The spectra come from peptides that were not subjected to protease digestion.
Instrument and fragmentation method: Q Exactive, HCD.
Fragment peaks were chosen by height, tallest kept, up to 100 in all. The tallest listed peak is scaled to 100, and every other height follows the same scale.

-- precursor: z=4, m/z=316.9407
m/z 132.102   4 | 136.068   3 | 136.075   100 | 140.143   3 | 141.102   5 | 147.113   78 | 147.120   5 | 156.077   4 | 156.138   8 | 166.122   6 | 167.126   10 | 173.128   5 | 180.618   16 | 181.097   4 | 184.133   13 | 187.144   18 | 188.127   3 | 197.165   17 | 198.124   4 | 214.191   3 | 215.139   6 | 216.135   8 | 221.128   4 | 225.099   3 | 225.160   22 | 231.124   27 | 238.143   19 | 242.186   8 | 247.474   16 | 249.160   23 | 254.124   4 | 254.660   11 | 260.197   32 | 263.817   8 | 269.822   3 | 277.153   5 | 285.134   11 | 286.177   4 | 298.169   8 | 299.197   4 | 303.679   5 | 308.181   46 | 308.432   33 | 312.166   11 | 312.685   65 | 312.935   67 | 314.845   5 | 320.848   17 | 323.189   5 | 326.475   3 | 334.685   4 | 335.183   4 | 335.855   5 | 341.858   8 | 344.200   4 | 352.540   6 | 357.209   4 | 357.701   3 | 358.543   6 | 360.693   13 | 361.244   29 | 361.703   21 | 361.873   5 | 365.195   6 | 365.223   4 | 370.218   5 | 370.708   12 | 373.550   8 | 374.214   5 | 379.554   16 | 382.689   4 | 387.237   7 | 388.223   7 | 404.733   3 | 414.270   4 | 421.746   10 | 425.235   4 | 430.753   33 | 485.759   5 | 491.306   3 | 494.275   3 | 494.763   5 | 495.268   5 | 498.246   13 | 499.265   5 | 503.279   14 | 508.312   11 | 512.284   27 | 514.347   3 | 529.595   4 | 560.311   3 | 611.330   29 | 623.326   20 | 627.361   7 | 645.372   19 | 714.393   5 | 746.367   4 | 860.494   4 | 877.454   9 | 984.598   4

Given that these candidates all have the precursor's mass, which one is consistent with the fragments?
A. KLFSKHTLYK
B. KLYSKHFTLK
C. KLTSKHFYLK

KLYSKHFTLK, labeled B. Counting the matched b and y ions gives 8 for A, 17 for B and 11 for C.

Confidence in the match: firm, 99%
Ions assigned: 136.075 Imm-Y, 147.113 y1, 187.144 int. TL-CO, 198.124 int. SK-H2O, 214.191 a2, 215.139 int. TL, 216.135 int. SK, 225.160 b2-NH3, 242.186 b2, 249.160 int. LY-CO, 254.660 y4²⁺, 260.197 y2, 277.153 int. LY, 285.134 int. HF, 312.685 p-NH3⁴⁺, 312.935 p-NH3⁴⁺ iso1, 323.189 y5²⁺, 335.855 b8³⁺, 341.858 y8³⁺, 361.244 y3, 370.218 b6-H2O²⁺, 370.708 b6-NH3²⁺, 373.550 b9³⁺, 379.554 y9³⁺, 387.237 y6²⁺, 388.223 b3-NH3, 421.746 y7-H2O²⁺, 430.753 y7²⁺, 494.275 b8-H2O²⁺, 494.763 b8-NH3²⁺, 495.268 b8-NH3²⁺ iso1, 499.265 int. HFTL, 503.279 b8²⁺, 508.312 y4, 512.284 y8²⁺, 560.311 y9-NH3²⁺, 627.361 y5-H2O, 645.372 y5, 860.494 y7